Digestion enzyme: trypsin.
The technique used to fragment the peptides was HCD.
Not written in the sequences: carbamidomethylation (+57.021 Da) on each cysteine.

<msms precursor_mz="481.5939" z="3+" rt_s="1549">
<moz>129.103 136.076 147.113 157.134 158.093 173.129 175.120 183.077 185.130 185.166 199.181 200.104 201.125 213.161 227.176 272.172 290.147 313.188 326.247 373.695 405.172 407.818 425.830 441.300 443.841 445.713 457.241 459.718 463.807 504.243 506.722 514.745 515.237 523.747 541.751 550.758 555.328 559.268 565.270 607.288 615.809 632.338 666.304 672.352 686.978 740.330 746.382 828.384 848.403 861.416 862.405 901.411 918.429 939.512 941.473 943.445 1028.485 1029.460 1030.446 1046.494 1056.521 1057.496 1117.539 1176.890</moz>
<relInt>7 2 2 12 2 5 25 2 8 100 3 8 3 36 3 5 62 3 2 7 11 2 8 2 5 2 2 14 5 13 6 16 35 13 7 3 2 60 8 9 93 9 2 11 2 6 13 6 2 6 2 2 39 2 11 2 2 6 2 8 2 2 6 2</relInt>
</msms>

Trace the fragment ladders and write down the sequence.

For the precursor at m/z 481.5939 in charge state 3+, the neutral mass is 1441.760 Da.

y fragments, read from the C-terminus, starting with one water and one proton (19.018):
y1 175.120: +156.102 = R
y2 290.147: +115.027 = D
y3 405.172: +115.025 = D
y4 504.243: +99.071 = V
y5 632.338: +128.095 = K
y6 746.382: +114.044 = N
y7 861.416: +115.034 = D
y8 918.429: +57.013 = G
y9 1046.494: +128.065 = Q
y10 1117.539: +71.045 = A
End of the y ladder to MH+: 325.23 = a gap, not read here

b-ion series, N-terminus onward, starting at 1.007 (a proton):
b2 213.161: +212.154 = a gap that fits L/I + V (order open)
b3 326.247: +113.086 = L/I

Reading, N- to C-terminus: (212.154 Da)LAQGDNKVDDR (unresolved stretches are given as masses). I and L are not distinguished.

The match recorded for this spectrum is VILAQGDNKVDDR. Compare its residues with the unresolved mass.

VI weighs 212.152, for the gap of 212.154.
The whole peptide comes to 1441.753 Da, against 1441.760 measured.

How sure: 0.99
Fragment assignments: 157.134 internal LA-CO; 158.093 y1-NH3; 175.120 y1; 185.130 internal LA; 185.166 a2; 199.181 internal IL-CO; 200.104 internal AQ; 213.161 b2; 227.176 internal IL; 290.147 y2; 313.188 internal LAQ; 326.247 b3; 373.695 y6^2; 405.172 y3; 457.241 internal DNKV; 459.718 y8^2; 504.243 y4; 514.745 y9-H2O^2; 515.237 y9-NH3^2; 523.747 y9^2; 550.758 y10-NH3^2; 559.268 y10^2; 607.288 y11-NH3^2; 615.809 y11^2; 632.338 y5; 672.352 y12^2; 746.382 y6; 861.416 y7; 901.411 y8-NH3; 918.429 y8; 1028.485 y9-H2O; 1029.460 y9-NH3; 1046.494 y9; 1117.539 y10